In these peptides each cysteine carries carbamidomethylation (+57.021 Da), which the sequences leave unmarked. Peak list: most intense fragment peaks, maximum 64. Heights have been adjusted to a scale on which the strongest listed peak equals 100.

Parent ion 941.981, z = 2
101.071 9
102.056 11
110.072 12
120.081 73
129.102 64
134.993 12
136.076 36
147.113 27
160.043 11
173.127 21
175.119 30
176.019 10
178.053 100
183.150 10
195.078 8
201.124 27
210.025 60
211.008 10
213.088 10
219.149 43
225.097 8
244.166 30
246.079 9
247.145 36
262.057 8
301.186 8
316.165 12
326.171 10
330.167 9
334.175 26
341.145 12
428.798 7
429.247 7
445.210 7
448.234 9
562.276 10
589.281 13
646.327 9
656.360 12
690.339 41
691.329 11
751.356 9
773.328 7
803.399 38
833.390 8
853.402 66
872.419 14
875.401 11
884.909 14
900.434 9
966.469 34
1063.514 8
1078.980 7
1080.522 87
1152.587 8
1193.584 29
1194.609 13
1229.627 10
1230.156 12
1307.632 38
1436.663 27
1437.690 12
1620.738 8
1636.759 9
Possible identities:
  FVSLENLNLYQNCIR, probability 99%
Modifications: only the fixed ones | Theoretical neutral mass: 1881.9407 Da | Share of listed intensity explained: 47% | Cleavages seen: 10 of 14 | Taxon: Homo sapiens
Fragment annotation: 1080.52 [y8], 120.08 [immonium F], 853.40 [y6], 219.15 [a2], 690.34 [b6], 1307.63 [y10], 136.08 [immonium Y], 247.15 [b2], 966.47 [y7], 175.12 [y1], 201.12 [internal SL], 334.18 [b3], 173.13 [internal SL-28], 316.17 [b3-18], 102.06 [immonium E], 562.28 [y4], 900.43 [b8-17], 101.07 [immonium Q], 330.17 [internal SLE], 448.23 [y3], 1063.51 [y8-17], 429.25 [b4-18]

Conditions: The origin of the sample is Homo sapiens. Sample details: strain: HUVEC; material: endothelial cell lysate immunoprecipitate; treatment: untreated; time: 0 min; method: nanoLC-MS/MS Q Exactive, label-free DDA. Fragmentation technique: HCD.